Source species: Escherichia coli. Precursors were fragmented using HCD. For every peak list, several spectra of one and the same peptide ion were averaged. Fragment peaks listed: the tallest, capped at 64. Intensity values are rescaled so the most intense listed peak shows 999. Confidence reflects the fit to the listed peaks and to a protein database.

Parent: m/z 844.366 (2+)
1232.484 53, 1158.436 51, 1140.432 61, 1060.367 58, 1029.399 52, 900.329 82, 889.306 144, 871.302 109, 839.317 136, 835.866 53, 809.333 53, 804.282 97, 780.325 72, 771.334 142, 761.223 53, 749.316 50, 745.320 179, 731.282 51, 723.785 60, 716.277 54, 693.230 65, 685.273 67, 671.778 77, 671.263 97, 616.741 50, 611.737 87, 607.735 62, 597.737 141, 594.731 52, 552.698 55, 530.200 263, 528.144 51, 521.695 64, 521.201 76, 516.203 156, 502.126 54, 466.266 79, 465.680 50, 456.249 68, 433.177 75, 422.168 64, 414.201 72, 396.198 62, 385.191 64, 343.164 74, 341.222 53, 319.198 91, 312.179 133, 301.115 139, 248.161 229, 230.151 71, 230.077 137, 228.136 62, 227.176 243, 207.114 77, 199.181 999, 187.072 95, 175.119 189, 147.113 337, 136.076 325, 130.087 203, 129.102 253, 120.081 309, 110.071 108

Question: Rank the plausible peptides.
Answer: {"LINDAYDSEYFATK and a potassium ion in place of a proton (+37.956 Da), position not fixed by the fragments": "secure, 99%"}

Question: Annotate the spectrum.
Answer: 147.11 (y1), 248.16 (y2), 319.20 (y3), 466.27 (y4), 1232.48 (y10), 616.74 (y10^2), 731.28 (y12^2), 227.18 (b2), 341.22 (b3), 456.25 (b4), 129.10 (y1-H2O), 130.09 (y1-NH3), 230.15 (y2-H2O), 433.18 (y7-H2O^2), 607.74 (y10-H2O^2), 199.18 (a2), 187.07 (internal DA), 228.14 (internal IN), 230.08 (internal ND), 301.12 (internal NDA), 343.16 (internal IND), 414.20 (internal INDA), 120.08 (Imm-F), 136.08 (Imm-Y)

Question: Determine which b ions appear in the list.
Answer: b2, b3 and b4.